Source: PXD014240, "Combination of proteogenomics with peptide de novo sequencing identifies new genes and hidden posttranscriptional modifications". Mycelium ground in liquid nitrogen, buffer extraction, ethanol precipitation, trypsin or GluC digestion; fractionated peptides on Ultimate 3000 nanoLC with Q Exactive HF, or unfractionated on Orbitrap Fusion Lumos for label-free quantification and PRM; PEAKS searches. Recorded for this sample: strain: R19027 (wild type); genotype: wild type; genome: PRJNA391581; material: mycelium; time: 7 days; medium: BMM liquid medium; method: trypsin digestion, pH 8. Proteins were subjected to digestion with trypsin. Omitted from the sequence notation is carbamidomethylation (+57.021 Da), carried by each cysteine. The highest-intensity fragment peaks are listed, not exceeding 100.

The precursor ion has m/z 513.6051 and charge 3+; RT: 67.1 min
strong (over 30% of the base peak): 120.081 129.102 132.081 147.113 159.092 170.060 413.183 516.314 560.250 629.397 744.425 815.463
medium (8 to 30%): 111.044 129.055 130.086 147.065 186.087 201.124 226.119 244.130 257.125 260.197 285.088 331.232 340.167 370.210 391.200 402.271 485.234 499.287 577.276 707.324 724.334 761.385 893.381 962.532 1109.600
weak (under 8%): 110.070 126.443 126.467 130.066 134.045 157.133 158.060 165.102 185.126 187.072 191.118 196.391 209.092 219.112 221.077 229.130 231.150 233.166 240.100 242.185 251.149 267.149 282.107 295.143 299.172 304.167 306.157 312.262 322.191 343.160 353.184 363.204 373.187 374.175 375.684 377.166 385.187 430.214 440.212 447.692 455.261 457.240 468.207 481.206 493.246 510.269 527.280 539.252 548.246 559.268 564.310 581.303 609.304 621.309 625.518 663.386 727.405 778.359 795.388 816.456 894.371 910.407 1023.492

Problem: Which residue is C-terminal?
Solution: Lysine (K).

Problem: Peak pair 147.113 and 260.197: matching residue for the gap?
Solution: That is a gap of 113.084, so it matches leucine or isoleucine (L/I) (residue mass 113.084).

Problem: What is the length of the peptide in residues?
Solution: Its length is 13 residues.

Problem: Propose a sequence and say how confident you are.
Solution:
1) WDKFFADLNAAIK [99%]

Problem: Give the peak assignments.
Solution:
immonium F: 120.081
y(1)-H2O: 129.102
y(1)-NH3: 130.086
y(1): 147.113
immonium W: 159.092
NA internal: 186.087
AD internal: 187.072
FA-CO internal: 191.118
FA internal: 219.112
y(2)-H2O: 242.185
DK internal: 244.130
NAA internal: 257.125
y(2): 260.197
FF-CO internal: 267.149
FF internal: 295.143
LNA internal: 299.172
y(3): 331.232
DLN internal: 343.160
LNAA internal: 370.210
DKF internal: 391.200
y(4): 402.271
b(3)-NH3: 413.183
FFAD internal: 481.206
y(5)-NH3: 499.287
y(5): 516.314
b(4)-H2O: 559.268
b(4)-NH3: 560.250
b(4): 577.276
y(6): 629.397
b(5)-NH3: 707.324
y(7)-NH3: 727.405
y(7): 744.425
b(6)-NH3: 778.359
b(6): 795.388
y(8): 815.463
b(7)-NH3: 893.381
b(7): 910.407
y(9): 962.532
b(8): 1023.492
y(10): 1109.600

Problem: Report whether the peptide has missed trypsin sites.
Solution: 1 (after K3).

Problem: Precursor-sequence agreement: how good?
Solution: Theoretical m/z 513.6049; mass error +0.4 ppm.

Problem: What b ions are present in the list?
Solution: b4, b6, b7 and b8.

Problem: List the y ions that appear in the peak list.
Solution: y1, y2, y3, y4, y5, y6, y7, y8, y9 and y10.